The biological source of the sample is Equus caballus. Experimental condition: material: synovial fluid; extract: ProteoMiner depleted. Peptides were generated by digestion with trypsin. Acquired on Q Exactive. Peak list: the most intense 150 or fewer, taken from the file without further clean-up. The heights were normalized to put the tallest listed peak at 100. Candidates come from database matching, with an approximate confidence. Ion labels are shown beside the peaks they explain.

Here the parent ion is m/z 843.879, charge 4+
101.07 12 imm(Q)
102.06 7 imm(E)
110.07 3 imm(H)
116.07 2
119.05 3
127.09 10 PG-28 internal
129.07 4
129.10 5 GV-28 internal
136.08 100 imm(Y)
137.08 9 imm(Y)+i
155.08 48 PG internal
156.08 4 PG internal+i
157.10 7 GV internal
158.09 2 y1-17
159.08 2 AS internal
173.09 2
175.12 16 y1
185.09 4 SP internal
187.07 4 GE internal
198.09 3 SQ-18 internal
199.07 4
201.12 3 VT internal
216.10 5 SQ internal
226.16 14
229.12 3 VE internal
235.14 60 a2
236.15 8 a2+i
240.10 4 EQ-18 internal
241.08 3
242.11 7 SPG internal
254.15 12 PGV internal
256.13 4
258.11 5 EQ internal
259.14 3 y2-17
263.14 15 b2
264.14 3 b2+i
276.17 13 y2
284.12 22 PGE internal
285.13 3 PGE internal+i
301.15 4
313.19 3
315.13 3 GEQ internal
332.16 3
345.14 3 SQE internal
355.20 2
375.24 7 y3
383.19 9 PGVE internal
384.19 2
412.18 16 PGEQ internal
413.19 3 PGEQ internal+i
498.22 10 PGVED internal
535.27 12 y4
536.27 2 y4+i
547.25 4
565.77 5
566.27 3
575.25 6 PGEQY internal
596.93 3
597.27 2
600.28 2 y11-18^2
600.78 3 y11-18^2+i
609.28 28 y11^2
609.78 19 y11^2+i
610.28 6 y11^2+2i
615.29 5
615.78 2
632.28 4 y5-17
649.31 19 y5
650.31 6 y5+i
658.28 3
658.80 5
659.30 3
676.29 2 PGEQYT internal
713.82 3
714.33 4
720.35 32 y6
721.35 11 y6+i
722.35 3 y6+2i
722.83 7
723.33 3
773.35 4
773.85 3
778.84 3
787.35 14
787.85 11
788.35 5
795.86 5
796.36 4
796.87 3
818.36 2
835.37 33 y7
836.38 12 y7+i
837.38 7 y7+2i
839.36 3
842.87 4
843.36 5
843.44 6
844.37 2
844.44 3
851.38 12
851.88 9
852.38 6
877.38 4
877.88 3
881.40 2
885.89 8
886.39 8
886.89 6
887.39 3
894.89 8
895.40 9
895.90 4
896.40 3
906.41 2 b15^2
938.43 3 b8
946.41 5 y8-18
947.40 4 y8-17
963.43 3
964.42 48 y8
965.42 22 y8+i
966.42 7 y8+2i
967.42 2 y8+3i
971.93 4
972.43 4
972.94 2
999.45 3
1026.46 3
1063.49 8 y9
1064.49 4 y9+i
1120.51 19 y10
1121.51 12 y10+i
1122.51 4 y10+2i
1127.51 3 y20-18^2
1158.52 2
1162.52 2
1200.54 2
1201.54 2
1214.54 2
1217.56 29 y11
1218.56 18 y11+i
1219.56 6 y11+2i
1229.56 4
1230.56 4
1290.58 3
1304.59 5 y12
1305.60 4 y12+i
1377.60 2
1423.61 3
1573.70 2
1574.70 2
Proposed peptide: VYPGEQYTYVMH[Carbamidomethyl]ASQEQSPGVEDANC[Carbamidomethyl]VTR
How sure: low
Close rivals: nothing close